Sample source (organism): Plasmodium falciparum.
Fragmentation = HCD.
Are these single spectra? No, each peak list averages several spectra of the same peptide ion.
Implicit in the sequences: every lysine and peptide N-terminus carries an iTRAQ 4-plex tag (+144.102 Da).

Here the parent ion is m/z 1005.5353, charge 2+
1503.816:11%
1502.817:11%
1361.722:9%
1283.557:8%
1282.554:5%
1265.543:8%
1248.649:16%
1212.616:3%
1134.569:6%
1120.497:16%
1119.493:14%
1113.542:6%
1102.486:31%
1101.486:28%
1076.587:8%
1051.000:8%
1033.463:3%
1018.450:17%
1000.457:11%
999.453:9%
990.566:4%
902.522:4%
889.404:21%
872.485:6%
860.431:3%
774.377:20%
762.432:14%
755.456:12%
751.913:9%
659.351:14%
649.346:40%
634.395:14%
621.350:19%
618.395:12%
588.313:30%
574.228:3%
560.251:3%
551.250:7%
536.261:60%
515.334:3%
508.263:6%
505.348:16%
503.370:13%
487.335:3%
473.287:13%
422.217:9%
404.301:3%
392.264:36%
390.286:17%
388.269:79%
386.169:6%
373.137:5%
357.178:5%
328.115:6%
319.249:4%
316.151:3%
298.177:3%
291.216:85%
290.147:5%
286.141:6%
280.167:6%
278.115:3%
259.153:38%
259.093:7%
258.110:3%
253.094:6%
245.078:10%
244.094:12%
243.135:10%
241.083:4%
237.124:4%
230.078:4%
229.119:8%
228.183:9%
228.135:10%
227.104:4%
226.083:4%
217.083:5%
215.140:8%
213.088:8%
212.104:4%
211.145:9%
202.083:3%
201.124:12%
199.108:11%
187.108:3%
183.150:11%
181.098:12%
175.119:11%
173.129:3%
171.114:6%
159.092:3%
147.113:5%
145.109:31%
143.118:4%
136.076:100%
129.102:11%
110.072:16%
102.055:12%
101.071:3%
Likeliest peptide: NYNIINEEIEEITK, probability 99%
Modified residues: only the fixed ones
Theoretical neutral mass: 2009.0561 Da
Explained intensity: 41%
Species: Plasmodium falciparum
Order not shown by the fragments: N6-E8, I9-E10
Assignments: 102.055 = immonium E; 136.076 = immonium Y; 145.109 = intact tag; 259.153 = b1; 291.216 = y1; 357.178 = int. INE; 373.137 = int. NEE; 392.264 = y2; 422.217 = b2; 487.335 = y3-18; 505.348 = y3; 508.263 = a3; 536.261 = b3; 621.350 = a4; 634.395 = y4; 649.346 = b4; 762.432 = b5; 1134.569 = b8; 1248.649 = y9; 1361.722 = y10